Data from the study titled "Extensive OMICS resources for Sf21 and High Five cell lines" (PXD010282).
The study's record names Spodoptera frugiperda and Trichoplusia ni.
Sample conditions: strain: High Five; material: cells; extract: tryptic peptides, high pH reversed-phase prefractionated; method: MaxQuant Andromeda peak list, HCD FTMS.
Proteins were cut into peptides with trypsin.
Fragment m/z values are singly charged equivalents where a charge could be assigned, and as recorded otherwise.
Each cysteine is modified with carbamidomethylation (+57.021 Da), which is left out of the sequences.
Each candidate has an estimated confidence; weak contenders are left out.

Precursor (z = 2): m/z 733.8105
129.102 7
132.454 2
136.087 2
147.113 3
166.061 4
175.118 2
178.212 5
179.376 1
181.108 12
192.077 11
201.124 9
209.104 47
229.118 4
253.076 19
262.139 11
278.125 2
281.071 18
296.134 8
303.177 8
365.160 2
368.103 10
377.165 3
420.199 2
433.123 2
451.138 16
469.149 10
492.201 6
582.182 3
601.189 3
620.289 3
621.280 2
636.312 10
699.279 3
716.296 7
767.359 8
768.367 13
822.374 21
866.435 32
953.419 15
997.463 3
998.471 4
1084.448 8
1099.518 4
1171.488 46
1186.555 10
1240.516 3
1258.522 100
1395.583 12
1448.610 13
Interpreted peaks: 175.12 is y1; 303.18 is y2; 636.31 is y5; 822.37 is y7; 953.42 is y8; 1084.45 is y9; 1171.49 is y10; 1258.52 is y11; 1395.58 is y12; 209.10 is b2; 296.13 is b3; 1240.52 is y11-18; 278.13 is b3-18; 365.16 is b4-18; 181.11 is a2
ID: AHSSMMGEGFEQR (prob. 0.99)
Modifications: none
Bonds covered: 9 of 12
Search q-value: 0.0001